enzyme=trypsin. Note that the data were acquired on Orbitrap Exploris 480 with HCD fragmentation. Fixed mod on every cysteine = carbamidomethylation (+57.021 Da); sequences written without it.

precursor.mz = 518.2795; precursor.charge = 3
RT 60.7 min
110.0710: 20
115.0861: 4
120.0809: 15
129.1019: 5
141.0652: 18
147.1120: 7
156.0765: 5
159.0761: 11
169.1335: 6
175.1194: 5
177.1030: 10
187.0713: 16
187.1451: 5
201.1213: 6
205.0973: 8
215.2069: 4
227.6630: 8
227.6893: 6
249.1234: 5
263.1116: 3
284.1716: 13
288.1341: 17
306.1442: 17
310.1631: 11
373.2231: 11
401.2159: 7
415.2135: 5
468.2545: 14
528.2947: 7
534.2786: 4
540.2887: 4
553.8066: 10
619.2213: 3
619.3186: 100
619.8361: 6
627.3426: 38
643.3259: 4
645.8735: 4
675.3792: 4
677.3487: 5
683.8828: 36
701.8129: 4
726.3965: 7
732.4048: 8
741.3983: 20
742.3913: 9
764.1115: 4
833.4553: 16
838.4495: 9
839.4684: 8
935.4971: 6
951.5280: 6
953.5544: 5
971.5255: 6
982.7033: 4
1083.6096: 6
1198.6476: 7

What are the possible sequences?
ADLFRPPIDLMHK
Confidence in the match: 99%

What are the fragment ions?
ion	m/z
imm. H	110.0710
imm. F	120.0809
y(1)-H2O	129.1019
y(1)	147.1120
a(2)	159.0761
b(2)	187.0713
y(2)	284.1716
y(3)	415.2135
y(4)	528.2947
y(9)++	553.8066
y(10)++	627.3426
y(5)	643.3259
y(11)-NH3++	675.3792
y(11)++	683.8828
y(12)-H2O++	732.4048
y(12)++	741.3983

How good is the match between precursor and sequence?
Calculated m/z 518.2817 implies an error of -4.2 ppm.